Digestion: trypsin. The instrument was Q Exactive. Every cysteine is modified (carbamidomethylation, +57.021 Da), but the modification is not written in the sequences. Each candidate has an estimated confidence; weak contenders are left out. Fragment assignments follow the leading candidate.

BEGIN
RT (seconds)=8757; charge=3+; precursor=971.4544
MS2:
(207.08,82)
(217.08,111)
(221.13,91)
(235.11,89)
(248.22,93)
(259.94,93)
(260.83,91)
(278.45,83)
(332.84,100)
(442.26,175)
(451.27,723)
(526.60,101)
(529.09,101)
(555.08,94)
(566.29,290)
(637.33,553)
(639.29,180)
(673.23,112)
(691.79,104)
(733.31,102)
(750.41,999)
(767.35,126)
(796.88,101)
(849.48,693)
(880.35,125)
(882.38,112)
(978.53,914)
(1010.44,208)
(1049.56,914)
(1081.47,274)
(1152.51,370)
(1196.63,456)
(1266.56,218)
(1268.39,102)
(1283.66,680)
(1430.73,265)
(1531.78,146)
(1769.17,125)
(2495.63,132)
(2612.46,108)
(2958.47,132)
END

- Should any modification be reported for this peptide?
  No reportable modification.

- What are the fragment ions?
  [(217.08, "internal DT"), (235.11, "internal FS"), (451.27, "y3"), (566.29, "y4"), (637.33, "y5"), (639.29, "b5"), (750.41, "y6"), (767.35, "b6"), (849.48, "y7"), (882.38, "b7"), (978.53, "y8"), (1010.44, "b8"), (1049.56, "y9"), (1081.47, "b9"), (1152.51, "b10"), (1196.63, "y10"), (1266.56, "b11"), (1283.66, "y11"), (1430.73, "y12"), (1531.78, "y13")]

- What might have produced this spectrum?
  MEQLHQDQAANDTFSFAEVIADYIR (almost certain, 99%)

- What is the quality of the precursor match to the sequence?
  The theoretical value, m/z 971.4555, yields a relative error of -1.1 ppm.

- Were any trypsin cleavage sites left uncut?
  Missed cleavages: none.